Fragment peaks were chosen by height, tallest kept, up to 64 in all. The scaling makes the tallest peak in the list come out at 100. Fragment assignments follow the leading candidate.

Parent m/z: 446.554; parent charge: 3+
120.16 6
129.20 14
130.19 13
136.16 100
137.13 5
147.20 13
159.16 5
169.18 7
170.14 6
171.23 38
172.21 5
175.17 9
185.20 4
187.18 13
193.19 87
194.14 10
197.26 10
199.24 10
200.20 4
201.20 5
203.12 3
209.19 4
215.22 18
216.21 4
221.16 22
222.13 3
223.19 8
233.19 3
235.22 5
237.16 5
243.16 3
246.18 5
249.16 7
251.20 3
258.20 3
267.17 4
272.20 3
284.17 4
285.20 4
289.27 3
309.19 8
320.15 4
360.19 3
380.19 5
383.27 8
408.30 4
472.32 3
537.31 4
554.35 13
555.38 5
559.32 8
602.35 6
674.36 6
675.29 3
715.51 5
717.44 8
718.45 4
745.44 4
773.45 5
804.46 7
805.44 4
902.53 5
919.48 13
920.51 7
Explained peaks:
y1-H2O: 129.20
immonium Y: 136.16
y1: 147.20
a2: 193.19
b2-H2O: 203.12
b2: 221.16
y2: 246.18
b3: 320.15
y3: 383.27
y5-NH3: 537.31
y5: 554.35
y5 isotope: 555.38
y10^2: 559.32
y6: 717.44
y6 isotope: 718.45
y7: 804.46
y7 isotope: 805.44
y8: 919.48
y8 isotope: 920.51
Top candidate: GYVVDSYGNHVK - 0.99
PTMs: none
Monoisotopic mass: 1336.6412 Da
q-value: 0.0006
Residues the ladder does not order: G1-Y2, G8-N9

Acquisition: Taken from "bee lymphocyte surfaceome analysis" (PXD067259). Taxonomy: Apis mellifera. Proteins were proteolysed with trypsin. Note that the data were acquired on Orbitrap Exploris 240 with HCD fragmentation. Low-resolution MS/MS; allow 0.5 m/z on fragment masses.